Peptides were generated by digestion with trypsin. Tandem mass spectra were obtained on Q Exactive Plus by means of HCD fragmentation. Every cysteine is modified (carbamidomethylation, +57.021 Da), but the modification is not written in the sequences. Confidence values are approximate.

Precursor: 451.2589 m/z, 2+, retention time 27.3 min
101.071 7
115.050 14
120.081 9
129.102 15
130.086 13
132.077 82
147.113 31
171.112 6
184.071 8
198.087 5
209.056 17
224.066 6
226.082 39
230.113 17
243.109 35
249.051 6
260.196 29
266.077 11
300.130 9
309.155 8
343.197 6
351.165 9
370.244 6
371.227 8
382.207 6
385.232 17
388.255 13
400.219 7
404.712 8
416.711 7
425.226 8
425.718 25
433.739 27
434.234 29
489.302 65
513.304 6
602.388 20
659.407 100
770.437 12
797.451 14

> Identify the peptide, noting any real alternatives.
- NQGITQLK: 0.99

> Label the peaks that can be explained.
101.071  imm. Q
129.102  y1-H2O+
130.086  y1-NH3+
147.113  y1+
171.112  int. GI
226.082  b2-NH3+
230.113  int. TQ
243.109  b2+
260.196  y2+
300.130  b3+
343.197  int. ITQ
370.244  y3-H2O+
371.227  y3-NH3+
385.232  y7-H2O++
388.255  y3+
400.219  int. QGIT
489.302  y4+
602.388  y5+
659.407  y6+
770.437  y7-NH3+

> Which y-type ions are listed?
y1, y2, y3, y4, y5 and y6.

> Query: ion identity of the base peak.
You are looking at y6+ at m/z 659.407, which corresponds to the last 6 residues (GITQLK), charge 1+.